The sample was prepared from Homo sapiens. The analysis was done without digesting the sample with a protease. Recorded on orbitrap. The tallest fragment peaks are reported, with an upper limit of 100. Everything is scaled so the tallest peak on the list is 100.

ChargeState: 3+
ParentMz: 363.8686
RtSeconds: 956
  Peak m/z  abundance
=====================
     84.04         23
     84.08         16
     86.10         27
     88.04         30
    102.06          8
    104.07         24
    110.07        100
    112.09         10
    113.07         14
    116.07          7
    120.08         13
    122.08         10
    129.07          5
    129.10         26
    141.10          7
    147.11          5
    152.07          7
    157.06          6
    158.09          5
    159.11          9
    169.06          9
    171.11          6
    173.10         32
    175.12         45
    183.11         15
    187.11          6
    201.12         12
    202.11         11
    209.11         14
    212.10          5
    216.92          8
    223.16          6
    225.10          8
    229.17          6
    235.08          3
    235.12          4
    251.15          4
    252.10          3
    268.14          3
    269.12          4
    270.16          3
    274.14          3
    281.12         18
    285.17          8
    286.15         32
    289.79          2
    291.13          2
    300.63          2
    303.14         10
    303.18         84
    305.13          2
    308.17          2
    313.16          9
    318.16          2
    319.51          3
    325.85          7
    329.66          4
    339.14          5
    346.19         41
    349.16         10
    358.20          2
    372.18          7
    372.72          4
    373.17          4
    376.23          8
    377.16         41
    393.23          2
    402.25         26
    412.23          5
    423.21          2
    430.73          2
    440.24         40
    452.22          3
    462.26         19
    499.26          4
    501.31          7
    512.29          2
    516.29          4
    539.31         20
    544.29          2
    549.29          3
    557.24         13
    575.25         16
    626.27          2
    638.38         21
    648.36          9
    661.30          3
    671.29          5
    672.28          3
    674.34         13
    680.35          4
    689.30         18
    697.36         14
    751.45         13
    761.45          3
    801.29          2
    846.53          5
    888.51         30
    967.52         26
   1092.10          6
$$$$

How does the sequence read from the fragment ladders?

Precursor record: m/z 363.8686 | charge 3+ | neutral mass 1088.584 Da.

Beginning at water plus a proton (19.018), read the y ions from the C-terminus:
y1 175.12: +156.10 = R
y2 303.18: +128.06 = Q
y3 440.24: +137.06 = H
y4 539.31: +99.07 = V
y5 638.38: +99.07 = V
y6 751.45: +113.07 = L/I
y7 888.51: +137.06 = H
Step from the last y ion to MH+: 201.08 = a mass that would fit N + S

b series | from N-terminus | start H+ (1.007):
b(n) 339.14: +338.13 = a gap of unknown composition
b(n) 452.22: +113.08 = L/I

Reading, N- to C-terminus: [gap 201.08]HLVVHQR (unresolved stretches are given as masses). L = Leu or Ile.

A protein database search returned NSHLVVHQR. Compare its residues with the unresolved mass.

201.08 Da is NS, whose residues add up to 201.075.
Total: 1088.584 Da calculated, 1088.584 Da from the precursor.

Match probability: 0.99
Labelled peaks:
175.12	y(1)
303.18	y(2)
440.24	y(3)
539.31	y(4)
270.16	y(4)++
638.38	y(5)
751.45	y(6)
376.23	y(6)++
888.51	y(7)
325.85	y(8)+++
339.14	b(3)
452.22	b(4)
158.09	y(1)-NH3
285.17	y(2)-H2O
286.15	y(2)-NH3
423.21	y(3)-NH3
358.20	precursor-NH3+++
84.04	imm(Q-NH3)
86.10	imm(L/I)
110.07	imm(H)
112.09	imm(R-NH3)